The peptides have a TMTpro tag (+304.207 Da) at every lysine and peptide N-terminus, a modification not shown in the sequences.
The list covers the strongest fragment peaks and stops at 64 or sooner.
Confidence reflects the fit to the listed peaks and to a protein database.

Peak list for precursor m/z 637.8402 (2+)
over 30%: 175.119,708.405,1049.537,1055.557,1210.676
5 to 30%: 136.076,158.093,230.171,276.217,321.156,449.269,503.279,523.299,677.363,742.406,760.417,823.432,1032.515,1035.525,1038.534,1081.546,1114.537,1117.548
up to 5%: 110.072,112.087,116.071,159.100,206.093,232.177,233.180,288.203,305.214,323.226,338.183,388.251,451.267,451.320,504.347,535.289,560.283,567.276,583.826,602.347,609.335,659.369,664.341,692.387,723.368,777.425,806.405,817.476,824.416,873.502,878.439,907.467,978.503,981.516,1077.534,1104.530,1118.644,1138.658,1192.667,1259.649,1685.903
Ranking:
1. M[Oxidation]DVGTIYR | 99%
Modified residues: oxidation on M1
Theoretical neutral mass: 1273.6661 Da
Intensity explained: 30%
Bonds covered: 7 of 7
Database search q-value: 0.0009
Source protein: Dysferlin (DYSF, O75923)
Species: Homo sapiens
Precursor neutral mass: 1273.666 Da
Stretches of unproven order: none
Peaks accounted for: y6+ at 708.405; y1+ at 175.119; y2-NH3+ at 321.156; imm(Y) at 136.076; b2-CH4SO+ at 503.279; b5-CH4SO+ at 760.417; y7+ at 823.432; y1-NH3+ at 158.093; b6-CH4SO+ at 873.502; whole tag at 305.214; b5-H2O+ at 806.405; y5+ at 609.335; y3+ at 451.267; b2+ at 567.276; y2+ at 338.183; b4-CH4SO+ at 659.369; b5+ at 824.416; b3-CH4SO+ at 602.347; y4-NH3+ at 535.289; imm(R-NH3) at 112.087; b4+ at 723.368

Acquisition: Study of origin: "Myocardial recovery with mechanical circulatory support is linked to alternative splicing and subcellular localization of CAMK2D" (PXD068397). The sample comes from Homo sapiens. The peptides come from proteins digested with trypsin. The data come from Q Exactive HF-X. Fragment peaks have been charge-reduced to 1+ wherever their charge could be determined.